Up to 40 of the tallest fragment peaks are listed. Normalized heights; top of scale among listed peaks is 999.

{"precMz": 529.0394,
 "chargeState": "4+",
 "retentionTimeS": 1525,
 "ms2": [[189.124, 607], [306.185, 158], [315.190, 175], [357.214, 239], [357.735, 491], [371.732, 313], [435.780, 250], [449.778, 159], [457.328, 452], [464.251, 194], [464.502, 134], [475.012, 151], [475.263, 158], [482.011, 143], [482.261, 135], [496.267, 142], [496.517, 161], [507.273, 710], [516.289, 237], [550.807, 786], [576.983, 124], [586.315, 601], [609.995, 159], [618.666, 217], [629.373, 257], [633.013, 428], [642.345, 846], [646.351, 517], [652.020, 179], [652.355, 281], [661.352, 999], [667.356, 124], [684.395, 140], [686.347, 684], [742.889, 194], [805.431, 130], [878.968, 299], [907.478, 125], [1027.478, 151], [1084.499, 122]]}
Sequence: SSRGKLIGVSDERKDGAPAGL
Est. probability: 90%
Modifications: none; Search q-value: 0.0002; Source protein: Glutathione hydrolase (LOC112282076, A0A2K1KL95); Residues: 637-657; Species: Physcomitrium patens; Neutral mass: 2112.128 Da; Residues whose order the peaks leave open: S1-K5, G8-V9, S10-D11, E12-A17
Assigned peaks: y2 189.124 | b6-18(2+) 306.185 | b6(2+) 315.190 | y4 357.214 | b7(2+) 371.732 | b9(2+) 449.778 | y10(2+) 507.273 | b5 516.289 | b11(2+) 550.807 | b17(3+) 586.315 | b18(3+) 618.666 | b6 629.373 | b19(3+) 642.345 | b20(3+) 661.352 | y14(2+) 686.347 | y15(2+) 742.889 | b17(2+) 878.968

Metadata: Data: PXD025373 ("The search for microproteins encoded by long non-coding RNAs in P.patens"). Sample species: Physcomitrium patens. Recorded for this sample: material: gametophore; extract: endogenous peptides. Protease treatment was omitted before the peptides were measured. Peptides were fragmented with HCD and the spectra were recorded on Q Exactive HF.